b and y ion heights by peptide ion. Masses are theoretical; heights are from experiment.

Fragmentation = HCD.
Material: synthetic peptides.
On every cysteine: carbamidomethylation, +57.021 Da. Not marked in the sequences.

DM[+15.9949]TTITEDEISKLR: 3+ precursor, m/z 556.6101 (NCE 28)
{175.1190, 5} y1
{252.1686, 4} y4^2
{263.0696, 39} b2
{288.2030, 5} y2
{308.7107, 4} y5^2
{364.1173, 7} b3
{373.2320, 4} y6^2
{416.2980, 4} y3
{430.7455, 9} y7^2
{465.1650, 2} b4
{495.2667, 8} y8^2
{503.3300, 23} y4
{545.7906, 68} y9^2
{602.3326, 51} y10^2
{616.4141, 10} y5
{652.8564, 55} y11^2
{703.3803, 100} y12^2
{745.4567, 7} y6
{860.4836, 16} y7
{989.5262, 13} y8
{1090.5739, 29} y9
{1203.6580, 5} y10

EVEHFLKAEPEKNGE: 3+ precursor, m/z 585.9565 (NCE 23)
{148.0604, 8} y1
{229.1183, 17} b2
{337.1612, 67} y6^2
{477.7558, 17} b8^2
{501.2485, 8} y9^2
{542.2771, 100} b9^2
{557.7906, 8} y10^2
{631.3248, 25} y11^2
{673.3151, 92} y6
{699.8542, 25} y12^2
{755.3723, 17} b6
{764.3755, 33} y13^2

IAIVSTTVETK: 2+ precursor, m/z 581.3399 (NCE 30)
{147.1128, 18} y1
{185.1284, 66} b2
{248.1605, 12} y2
{298.2125, 46} b3
{377.2031, 9} y3
{397.2809, 7} b4
{432.7373, 2} y8^2
{476.2715, 5} y4
{484.3130, 3} b5
{489.2793, 4} y9^2
{577.3192, 10} y5
{678.3668, 35} y6
{765.3989, 100} y7
{864.4673, 73} y8
{977.5513, 36} y9
{1048.5885, 19} y10

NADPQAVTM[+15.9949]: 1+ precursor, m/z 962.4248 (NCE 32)
{166.0532, 21} y1
{186.0873, 41} b2
{267.1009, 72} y2
{301.1143, 35} b3
{366.1693, 14} y3
{398.1670, 11} b4
{437.2065, 17} y4
{526.2256, 26} b5
{597.2627, 100} b6
{662.3178, 77} y6
{696.3311, 69} b7
{797.3788, 7} b8

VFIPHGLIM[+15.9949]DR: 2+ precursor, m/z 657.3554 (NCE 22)
{175.1190, 3} y1
{247.1441, 29} b2
{360.2282, 8} b3
{429.2185, 6} y7^2
{437.1813, 2} y3
{477.7449, 100} y8^2
{534.2869, 19} y9^2
{550.2654, 2} y4
{594.3398, 3} b5
{607.8212, 3} y10^2
{651.3613, 1} b6
{720.3709, 8} y6
{764.4454, 1} b7
{857.4298, 4} y7
{954.4825, 39} y8
{1067.5667, 2} y9
{1139.5918, 2} b10

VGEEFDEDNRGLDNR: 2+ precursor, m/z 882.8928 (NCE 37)
{157.0972, 8} b2
{175.1190, 17} y1
{286.1397, 7} b3
{289.1619, 100} y2
{422.7228, 28} y7^2
{480.2363, 3} y8^2
{544.7576, 16} y9^2
{574.2944, 11} y5
{675.8053, 5} y11^2
{740.3266, 5} y12^2
{806.3203, 2} b7
{833.3586, 3} y14^2
{844.4384, 4} y7
{1191.4912, 4} b10
{1476.6238, 28} b13

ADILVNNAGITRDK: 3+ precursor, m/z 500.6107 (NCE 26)
{147.1128, 1} y1
{187.0713, 12} b2
{300.1554, 19} b3
{413.2395, 5} b4
{437.7407, 3} y8^2
{494.7621, 25} y9^2
{519.2885, 4} y4
{544.2964, 91} y10^2
{600.8384, 100} y11^2
{632.3726, 1} y5
{657.3804, 41} y12^2
{689.3940, 9} y6
{714.8939, 14} y13^2
{760.4312, 3} y7
{874.4741, 2} y8
{988.5170, 4} y9

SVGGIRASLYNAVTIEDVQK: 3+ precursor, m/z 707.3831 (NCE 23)
{147.1128, 3} y1
{187.1077, 6} b2
{275.1714, 2} y2
{416.7242, 6} y7^2
{466.2584, 6} y8^2
{489.2667, 8} y4
{502.7798, 2} b10^2
{559.8013, 27} b11^2
{595.3198, 63} b12^2
{618.3093, 21} y5
{644.8541, 8} b13^2
{695.3779, 18} b14^2
{728.4050, 3} b8
{731.3934, 26} y6
{832.4411, 100} y7
{841.4890, 11} b9
{931.5095, 27} y8
{967.5208, 29} y18^2
{1002.5466, 8} y9
{1004.5524, 13} b10
{1118.5953, 3} b11
{1189.6324, 18} b12
{1288.7008, 2} b13

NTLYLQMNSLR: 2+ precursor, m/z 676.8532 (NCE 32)
{175.1190, 19} y1
{216.0979, 47} b2
{288.2030, 5} y2
{329.1819, 26} b3
{375.2350, 6} y3
{489.2780, 11} y4
{492.2453, 7} b4
{620.3185, 30} y5
{748.3770, 52} y6
{861.4611, 80} y7
{864.4284, 2} b7
{1024.5244, 100} y8
{1137.6085, 37} y9

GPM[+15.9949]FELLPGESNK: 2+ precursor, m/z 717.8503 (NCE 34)
{147.1128, 3} y1
{155.0815, 7} b2
{261.1557, 5} y2
{302.1169, 14} b3
{348.1878, 12} y3
{449.1853, 5} b4
{477.2303, 3} y4
{534.2518, 6} y5
{578.2279, 5} b5
{631.3046, 100} y6
{689.3396, 2} y12^2
{691.3120, 6} b6
{744.3887, 18} y7
{804.3961, 3} b7
{857.4727, 10} y8
{986.5153, 8} y9
{1133.5837, 9} y10
{1280.6191, 2} y11

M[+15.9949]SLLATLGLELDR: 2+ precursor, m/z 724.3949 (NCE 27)
{175.1190, 6} y1
{235.0747, 37} b2
{290.1459, 4} y2
{348.1588, 71} b3
{403.2299, 7} y3
{461.2428, 26} b4
{532.2800, 23} b5
{633.3276, 6} b6
{645.3566, 10} y5
{702.3781, 69} y6
{746.4117, 5} b7
{803.4332, 2} b8
{815.4622, 34} y7
{916.5172, 72} b9
{987.5469, 100} y9
{1100.6310, 73} y10
{1213.7151, 17} y11
{1300.7471, 5} y12